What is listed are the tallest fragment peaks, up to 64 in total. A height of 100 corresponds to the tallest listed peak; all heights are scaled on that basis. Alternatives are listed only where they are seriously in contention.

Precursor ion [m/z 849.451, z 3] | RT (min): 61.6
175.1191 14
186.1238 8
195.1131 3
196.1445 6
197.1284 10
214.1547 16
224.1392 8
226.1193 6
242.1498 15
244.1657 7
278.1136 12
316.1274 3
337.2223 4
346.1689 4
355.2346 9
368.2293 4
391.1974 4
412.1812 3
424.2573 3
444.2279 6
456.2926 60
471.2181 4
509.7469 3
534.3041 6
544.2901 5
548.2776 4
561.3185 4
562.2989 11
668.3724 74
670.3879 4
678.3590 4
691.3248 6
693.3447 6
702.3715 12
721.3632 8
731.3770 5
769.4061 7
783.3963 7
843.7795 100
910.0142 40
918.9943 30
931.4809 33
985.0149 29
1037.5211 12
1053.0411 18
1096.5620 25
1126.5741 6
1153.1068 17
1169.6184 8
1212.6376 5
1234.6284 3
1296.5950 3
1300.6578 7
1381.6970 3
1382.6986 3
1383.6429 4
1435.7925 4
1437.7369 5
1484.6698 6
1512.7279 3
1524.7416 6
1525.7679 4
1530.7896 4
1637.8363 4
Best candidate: QLLSHMGSTRPLVTELDPDAPIR
Posterior probability: 0.90
Molecular formula: C110H184N32O35S; Monoisotopic mass: 2545.3323 Da; Share of listed intensity explained: 65%; Bond coverage: 9 of 22; Order not fixed by the main ion series: Q1-L2, H5-M6, G7-V13, T14-L16, P18-D19, A20-I22
Labelled peaks: 175.12 (y(1)), 214.15 (a(2)), 224.14 (b(2)-H2O), 242.15 (b(2)), 337.22 (b(3)-H2O), 355.23 (b(3)), 368.23 (y(3)-NH3), 424.26 (b(4)-H2O), 456.29 (y(4)), 561.32 (b(5)-H2O), 562.30 (b(5)-NH3), 668.37 (y(6)), 693.34 (b(6)-NH3), 702.37 (b(13)-NH3^2), 731.38 (y(20)^3), 783.40 (y(7)), 843.78 (parent-NH3^3), 918.99 (y(17)^2), 931.48 (b(17)-NH3^2), 1037.52 (b(19)-NH3^2), 1053.04 (y(19)^2), 1096.56 (y(20)^2), 1126.57 (y(10)), 1153.11 (y(21)^2)

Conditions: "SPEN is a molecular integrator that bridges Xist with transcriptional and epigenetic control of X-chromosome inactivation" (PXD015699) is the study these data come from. The sample under study is from Mus musculus. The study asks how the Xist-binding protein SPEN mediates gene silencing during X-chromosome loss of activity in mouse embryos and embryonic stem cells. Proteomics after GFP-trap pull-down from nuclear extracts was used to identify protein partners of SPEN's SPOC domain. The sample: material: nuclear extract; extract: GFP-trap immunoprecipitate. For digestion, trypsin was used. Run on Q Exactive HF-X, fragmented with HCD.